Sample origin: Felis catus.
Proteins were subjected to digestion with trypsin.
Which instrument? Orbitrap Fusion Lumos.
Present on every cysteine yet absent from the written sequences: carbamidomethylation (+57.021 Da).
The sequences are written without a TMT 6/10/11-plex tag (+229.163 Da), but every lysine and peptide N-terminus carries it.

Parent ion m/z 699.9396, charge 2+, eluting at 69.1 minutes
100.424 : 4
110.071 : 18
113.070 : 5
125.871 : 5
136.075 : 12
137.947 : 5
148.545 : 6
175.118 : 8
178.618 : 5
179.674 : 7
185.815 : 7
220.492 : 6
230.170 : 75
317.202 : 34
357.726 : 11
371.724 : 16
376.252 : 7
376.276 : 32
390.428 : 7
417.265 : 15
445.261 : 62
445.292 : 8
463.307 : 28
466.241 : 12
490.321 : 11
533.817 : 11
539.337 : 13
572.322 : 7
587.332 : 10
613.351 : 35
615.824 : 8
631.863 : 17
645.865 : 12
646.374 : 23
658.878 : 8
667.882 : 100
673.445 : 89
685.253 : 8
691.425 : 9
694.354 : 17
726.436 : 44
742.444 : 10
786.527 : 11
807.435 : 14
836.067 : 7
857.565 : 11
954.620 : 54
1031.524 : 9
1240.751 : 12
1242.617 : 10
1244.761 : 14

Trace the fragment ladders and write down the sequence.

The neutral mass is 1397.865 Da for the 2+ precursor at m/z 699.9396.

In the y series, reading runs from the C-terminus and begins at water plus a proton (19.018):
y1 376.276: +357.258 = K(+229.16)
y2 463.307: +87.031 = S
y4 673.445: +210.138 = possibly L/I + P (order not shown)
y5 786.527: +113.082 = L/I
y6 857.565: +71.038 = A
y7 954.620: +97.055 = P
From the end of the y ladder to the whole peptide (MH+): 444.25 = possibly N + T, or Q + S, after taking off the terminal +229.16 (order not shown)

b-ion ladder, read starting at the N-terminus, from a single proton (1.007):
b1 317.202: +316.195 = S with the terminal +229.16
b2 445.261: +128.059 = Q
b4 613.351: +168.090 = possibly A + P (order not shown)
b5 726.436: +113.085 = L/I

These steps get as far as SQPAL<gap 210.138>SK, leaving the gaps open. Read L as L or I.

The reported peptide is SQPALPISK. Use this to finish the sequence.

PI accounts for the 210.138 gap (calc. 210.137).
Calculated mass 1397.865 Da; observed 1397.865 Da.

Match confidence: secure
Fragment ions:
230.17,cleaved tag
317.20,b1
376.28,y1
417.27,a2
445.26,b2
445.29,y2-H2O
463.31,y2
613.35,b4
673.45,y4
691.43,prec-NH3^2+
726.44,b5
786.53,y5
857.57,y6
954.62,y7